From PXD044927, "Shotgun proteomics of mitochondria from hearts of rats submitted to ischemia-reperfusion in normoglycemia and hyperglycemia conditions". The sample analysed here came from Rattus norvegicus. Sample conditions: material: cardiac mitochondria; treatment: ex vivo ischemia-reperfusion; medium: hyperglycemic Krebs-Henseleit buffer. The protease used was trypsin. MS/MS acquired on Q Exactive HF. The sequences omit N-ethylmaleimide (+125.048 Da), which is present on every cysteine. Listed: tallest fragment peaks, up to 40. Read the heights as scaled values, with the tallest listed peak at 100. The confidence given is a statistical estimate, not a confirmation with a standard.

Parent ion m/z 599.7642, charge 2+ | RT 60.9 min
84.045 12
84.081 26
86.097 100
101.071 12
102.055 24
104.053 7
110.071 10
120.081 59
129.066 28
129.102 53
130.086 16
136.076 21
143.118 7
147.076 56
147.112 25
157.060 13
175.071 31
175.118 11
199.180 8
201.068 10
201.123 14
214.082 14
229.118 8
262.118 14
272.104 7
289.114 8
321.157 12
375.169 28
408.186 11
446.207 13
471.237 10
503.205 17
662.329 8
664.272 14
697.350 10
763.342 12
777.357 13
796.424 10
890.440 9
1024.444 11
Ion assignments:
  84.081 K-17 immonium
  120.081 F immonium
  129.102 y1-18
  130.086 y1-17
  147.076 a2
  147.112 y1
  157.060 b2-18
  175.071 b2
  214.082 b3-18
  262.118 int(GGF)
  289.114 b4
  375.169 y2
  446.207 y3
  664.272 y4
  763.342 y5
  1024.444 y8
Assignment: SSGGFVW[Dioxidation]ACK (confidence 0.90)
Modified residues: dioxidation on W7; Elemental formula: C53H75N13O17S; Monoisotopic mass: 1197.5125 Da; Precursor error: +1.2 ppm; Matched intensity: 51%; Backbone bonds with an ion: 7 of 9; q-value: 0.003; Residues whose order the peaks leave open: none